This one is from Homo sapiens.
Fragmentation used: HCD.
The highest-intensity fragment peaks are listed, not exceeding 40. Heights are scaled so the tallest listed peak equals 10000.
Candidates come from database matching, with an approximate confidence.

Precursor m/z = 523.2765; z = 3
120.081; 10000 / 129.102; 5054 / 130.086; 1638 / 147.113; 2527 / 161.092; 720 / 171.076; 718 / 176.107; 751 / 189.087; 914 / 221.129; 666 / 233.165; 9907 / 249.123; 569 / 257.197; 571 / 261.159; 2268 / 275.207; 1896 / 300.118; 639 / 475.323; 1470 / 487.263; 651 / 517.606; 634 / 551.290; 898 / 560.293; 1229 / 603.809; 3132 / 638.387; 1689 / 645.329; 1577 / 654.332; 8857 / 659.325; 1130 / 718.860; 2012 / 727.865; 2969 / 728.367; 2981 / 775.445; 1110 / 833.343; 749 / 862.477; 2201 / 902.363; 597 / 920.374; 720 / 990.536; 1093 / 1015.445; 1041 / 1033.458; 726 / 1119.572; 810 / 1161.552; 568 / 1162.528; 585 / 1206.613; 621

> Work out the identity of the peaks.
[(147.113, "y1 +K"), (275.207, "y2 +K"), (475.323, "y4 +SI"), (638.387, "y5 +Y"), (775.445, "y6 +H"), (862.477, "y7 +S"), (990.536, "y8 +Q"), (1119.572, "y9 +E"), (560.293, "y9++"), (1206.613, "y10 +S"), (603.809, "y10++"), (654.332, "y11++ +T"), (727.865, "y12++ +F"), (261.159, "b2 +LF"), (129.102, "y1-H2O"), (130.086, "y1-NH3"), (257.197, "y2-H2O"), (487.263, "y8-NH3++"), (551.290, "y9-H2O++"), (645.329, "y11-H2O++"), (718.860, "y12-H2O++"), (233.165, "a2"), (161.092, "TS-CO internal"), (171.076, "TS-H2O internal"), (189.087, "TS internal"), (221.129, "FT-CO internal"), (249.123, "FT internal"), (120.081, "imm(F)"), (728.367, "y12++ isotope")]

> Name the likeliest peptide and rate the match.
LFTSEQSHYSIKK (secure)